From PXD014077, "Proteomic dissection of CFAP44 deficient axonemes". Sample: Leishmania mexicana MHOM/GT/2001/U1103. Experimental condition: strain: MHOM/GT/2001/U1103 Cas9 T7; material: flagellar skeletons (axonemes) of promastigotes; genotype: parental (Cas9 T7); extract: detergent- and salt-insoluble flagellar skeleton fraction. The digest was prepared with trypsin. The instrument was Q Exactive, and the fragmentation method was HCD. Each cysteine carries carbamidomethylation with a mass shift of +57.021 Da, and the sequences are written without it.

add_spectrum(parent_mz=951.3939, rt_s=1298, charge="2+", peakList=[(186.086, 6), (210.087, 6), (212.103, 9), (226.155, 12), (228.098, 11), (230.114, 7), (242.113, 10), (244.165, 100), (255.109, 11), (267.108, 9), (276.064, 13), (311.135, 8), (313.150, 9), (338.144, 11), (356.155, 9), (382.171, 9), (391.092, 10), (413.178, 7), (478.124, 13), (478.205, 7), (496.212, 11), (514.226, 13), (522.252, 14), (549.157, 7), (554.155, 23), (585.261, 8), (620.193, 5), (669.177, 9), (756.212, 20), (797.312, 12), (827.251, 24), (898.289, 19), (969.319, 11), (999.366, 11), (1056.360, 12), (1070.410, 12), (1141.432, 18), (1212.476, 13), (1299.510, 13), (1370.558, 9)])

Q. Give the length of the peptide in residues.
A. Length: 20 residues.

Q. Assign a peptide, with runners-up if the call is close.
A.
  AGGSTGTASAAASDCDYDPK | 0.99

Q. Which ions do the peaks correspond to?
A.
| m/z | ion |
|---|---|
| 244.165 | y2 +PK |
| 522.252 | y4 +YD |
| 797.312 | y6 +CD |
| 999.366 | y8 +SD |
| 1070.410 | y9 +A |
| 1141.432 | y10 +A |
| 1212.476 | y11 +A |
| 1299.510 | y12 +S |
| 1370.558 | y13 +A |
| 186.086 | b3 +AGG |
| 226.155 | y2-H2O |
| 255.109 | b4-H2O |
| 356.155 | b5-H2O |
| 413.178 | b6-H2O |
| 514.226 | b7-H2O |
| 585.261 | b8-H2O |
| 212.103 | GTA-H2O internal |
| 230.114 | GTA internal |
| 276.064 | DC internal |
| 391.092 | DCD internal |
| 478.124 | SDCD internal |
| 554.155 | DCDY internal |

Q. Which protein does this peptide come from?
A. CCAAT-binding factor domain-containing protein (LMXM_27_1450, E9AZ50), residues 470 to 489.

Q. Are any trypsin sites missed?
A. Count: 0.

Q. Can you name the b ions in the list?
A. b3.

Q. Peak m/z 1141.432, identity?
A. The peak at m/z 1141.432 belongs to y10, i.e. the last 10 residues (AASDCDYDPK), charge 1+.